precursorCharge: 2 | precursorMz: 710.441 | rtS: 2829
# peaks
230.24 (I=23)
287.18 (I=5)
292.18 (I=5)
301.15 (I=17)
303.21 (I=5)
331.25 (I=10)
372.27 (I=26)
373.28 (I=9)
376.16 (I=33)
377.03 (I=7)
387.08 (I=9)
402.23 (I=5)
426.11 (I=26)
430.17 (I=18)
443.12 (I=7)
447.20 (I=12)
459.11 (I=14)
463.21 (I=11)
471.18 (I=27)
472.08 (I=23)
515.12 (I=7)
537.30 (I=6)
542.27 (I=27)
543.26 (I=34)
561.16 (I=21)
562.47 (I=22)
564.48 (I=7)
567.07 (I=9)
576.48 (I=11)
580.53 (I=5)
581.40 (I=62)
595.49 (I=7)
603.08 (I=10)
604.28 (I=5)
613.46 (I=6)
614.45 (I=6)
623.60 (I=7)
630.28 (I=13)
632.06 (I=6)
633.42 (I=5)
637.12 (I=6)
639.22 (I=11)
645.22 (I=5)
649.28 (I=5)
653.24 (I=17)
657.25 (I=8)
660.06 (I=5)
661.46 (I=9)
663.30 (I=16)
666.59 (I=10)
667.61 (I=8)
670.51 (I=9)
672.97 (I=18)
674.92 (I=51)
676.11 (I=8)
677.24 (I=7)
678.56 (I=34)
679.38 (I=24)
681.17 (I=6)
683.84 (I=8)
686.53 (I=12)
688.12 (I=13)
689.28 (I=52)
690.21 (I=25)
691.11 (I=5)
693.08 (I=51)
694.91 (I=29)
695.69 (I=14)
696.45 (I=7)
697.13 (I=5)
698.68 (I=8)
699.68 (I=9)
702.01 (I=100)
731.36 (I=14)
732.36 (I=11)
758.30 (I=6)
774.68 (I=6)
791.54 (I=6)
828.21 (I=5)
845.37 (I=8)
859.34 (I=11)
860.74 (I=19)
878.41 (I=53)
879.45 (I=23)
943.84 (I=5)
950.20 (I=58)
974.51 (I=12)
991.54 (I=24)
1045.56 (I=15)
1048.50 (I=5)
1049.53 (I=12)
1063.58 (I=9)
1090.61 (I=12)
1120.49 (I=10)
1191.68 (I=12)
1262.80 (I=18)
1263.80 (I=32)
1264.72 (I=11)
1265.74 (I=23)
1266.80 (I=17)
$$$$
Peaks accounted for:
* 301.15 = b1
* 372.27 = b2
* 373.28 = b2 iso1
* 376.16 = y1
* 377.03 = y1 iso1
* 430.17 = y2-17 or b6^2
* 443.12 = a3
* 447.20 = y2
* 471.18 = b3
* 542.27 = b4
* 543.26 = y3-18
* 561.16 = y3
* 689.28 = b5
* 690.21 = b5 iso1
* 731.36 = y4
* 859.34 = b6
* 878.41 = y5
* 879.45 = y5 iso1
* 1048.50 = y7
Hits:
1) [TMT6plex]-AAVAFK[Acetyl]NAK[TMT6plex] (high, 99%)
Modifications: a TMT 6/10/11-plex tag on the N-terminus, acetylation on K6 and a TMT 6/10/11-plex tag on K9
Chemical formula: C60[13C]8H112N14[15N]2O16
Intensity explained: 26%
Bonds covered: 8 of 8
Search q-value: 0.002
Source protein: Gamma-soluble NSF attachment protein (NAPG, Q99747)
Protein positions: 41-49

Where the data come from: In terms of species, the sample is from Homo sapiens. Conditions of this sample: material: cells; health: high grade serous ovarian cancer; extract: acetyl-lysine peptide enrichment (acetylome); multiplexed conditions: cell line pairs (platinum-sensitive and resistant), carboplatin 8 h, 24 h or vehicle, plus bridge channel. Peptides were produced with trypsin as the protease. Spectra from Orbitrap Fusion, fragmentation method CID. Low-resolution MS/MS; allow 0.5 m/z on fragment masses.